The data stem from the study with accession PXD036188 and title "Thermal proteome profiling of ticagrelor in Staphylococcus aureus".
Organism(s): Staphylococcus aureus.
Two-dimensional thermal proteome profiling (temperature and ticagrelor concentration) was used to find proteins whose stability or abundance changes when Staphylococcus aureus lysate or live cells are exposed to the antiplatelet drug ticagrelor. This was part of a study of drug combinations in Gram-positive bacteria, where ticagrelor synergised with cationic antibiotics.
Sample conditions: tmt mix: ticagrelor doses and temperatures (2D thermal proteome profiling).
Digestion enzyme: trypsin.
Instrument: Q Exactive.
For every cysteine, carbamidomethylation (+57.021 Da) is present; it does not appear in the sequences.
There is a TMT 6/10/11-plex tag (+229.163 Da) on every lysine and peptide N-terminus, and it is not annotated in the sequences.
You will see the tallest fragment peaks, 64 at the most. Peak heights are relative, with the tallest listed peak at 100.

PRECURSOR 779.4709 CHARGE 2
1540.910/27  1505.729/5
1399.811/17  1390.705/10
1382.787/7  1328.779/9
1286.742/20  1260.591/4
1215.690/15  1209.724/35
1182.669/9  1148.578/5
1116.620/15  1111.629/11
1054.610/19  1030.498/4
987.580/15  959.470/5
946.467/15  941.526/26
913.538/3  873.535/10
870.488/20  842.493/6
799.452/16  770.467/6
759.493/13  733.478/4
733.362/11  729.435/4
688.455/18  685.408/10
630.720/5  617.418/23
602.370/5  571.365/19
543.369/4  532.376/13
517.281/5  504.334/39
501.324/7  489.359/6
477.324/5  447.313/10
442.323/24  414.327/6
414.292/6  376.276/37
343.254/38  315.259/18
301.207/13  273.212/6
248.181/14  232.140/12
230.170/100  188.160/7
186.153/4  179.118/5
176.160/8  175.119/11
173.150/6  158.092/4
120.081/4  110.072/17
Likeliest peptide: LVENNAALGAK (confidence 0.99)
Mods: only the fixed ones
Monoisotopic mass: 1556.9292 Da
Mass error: -1.2 ppm
Intensity explained: 60%
Bond coverage: 10 of 10
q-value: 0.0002
Neutral mass: 1556.927 Da
Order not fixed by the main ion series: none
Annotated peaks: 376.276 y1, 447.313 y2, 504.334 y3, 617.418 y4, 688.455 y5, 759.493 y6, 873.535 y7, 987.580 y8, 1116.620 y9, 1215.690 y10, 343.254 b1, 442.323 b2, 571.365 b3, 685.408 b4, 799.452 b5, 870.488 b6, 941.526 b7, 1054.610 b8, 1111.629 b9, 1182.669 b10, 315.259 a1, 414.327 a2, 543.369 a3, 842.493 a6, 770.467 precursor-H2O 2+, 230.170 intact tag